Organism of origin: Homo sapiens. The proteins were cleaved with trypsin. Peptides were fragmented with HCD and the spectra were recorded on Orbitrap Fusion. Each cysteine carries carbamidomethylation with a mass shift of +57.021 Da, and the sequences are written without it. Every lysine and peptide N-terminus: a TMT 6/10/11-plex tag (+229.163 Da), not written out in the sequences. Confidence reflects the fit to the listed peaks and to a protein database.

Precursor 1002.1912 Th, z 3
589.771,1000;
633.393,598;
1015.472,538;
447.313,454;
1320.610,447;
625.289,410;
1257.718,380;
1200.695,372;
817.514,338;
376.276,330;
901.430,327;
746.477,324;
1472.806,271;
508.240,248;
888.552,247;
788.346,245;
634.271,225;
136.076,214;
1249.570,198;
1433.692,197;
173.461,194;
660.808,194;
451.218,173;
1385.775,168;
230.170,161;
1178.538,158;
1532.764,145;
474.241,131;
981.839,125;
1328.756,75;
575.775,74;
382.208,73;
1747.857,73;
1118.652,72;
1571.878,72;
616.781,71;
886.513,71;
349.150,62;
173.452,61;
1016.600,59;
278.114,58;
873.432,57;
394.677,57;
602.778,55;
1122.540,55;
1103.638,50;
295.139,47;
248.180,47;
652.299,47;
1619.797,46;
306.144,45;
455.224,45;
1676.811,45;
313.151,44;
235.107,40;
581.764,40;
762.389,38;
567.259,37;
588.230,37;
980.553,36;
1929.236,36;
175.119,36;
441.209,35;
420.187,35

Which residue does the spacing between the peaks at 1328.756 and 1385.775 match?
Gap of 57.019 observed, consistent with residue mass 57.021 for glycine (G).

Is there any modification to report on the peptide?
No reportable modification.

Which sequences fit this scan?
EDCPGLNYAALVSGAGPSQAALWAK, probability 0.99

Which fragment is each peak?
imm(Y) 136.076
intact tag 230.170
internal YA 235.107
internal NY 278.114
internal PSQ-H2O 295.139
internal YAA 306.144
internal PSQ 313.151
internal NYA 349.150
y1 376.276
internal PGLN 382.208
internal NYAA 420.187
y2 447.313
internal PSQAA 455.224
b2 474.241
y3 633.393
b3 634.271
y4 746.477
b5 788.346
y5 817.514
a6 873.432
y6 888.552
b6 901.430
b7 1015.472
y7 1016.600
y8 1103.638
b8 1178.538
y9 1200.695
b9 1249.570
y10 1257.718
b10 1320.610
y11 1328.756
y12 1385.775
b11 1433.692
y13 1472.806
b12 1532.764
y14 1571.878
b13 1619.797
b14 1676.811
b15 1747.857

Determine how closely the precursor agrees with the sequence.
Theory gives m/z 1002.1916; the error is then -0.4 ppm.

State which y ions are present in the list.
y1, y2, y3, y4, y5, y6, y7, y8, y9, y10, y11, y12, y13 and y14.

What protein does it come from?
Nicotinate-nucleotide pyrophosphorylase [carboxylating] (QPRT, Q15274), residues 25 to 49.

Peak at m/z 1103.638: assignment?
The signal at m/z 1103.638 is annotated y8: the last 8 residues (SQAALWAK), charge 1+.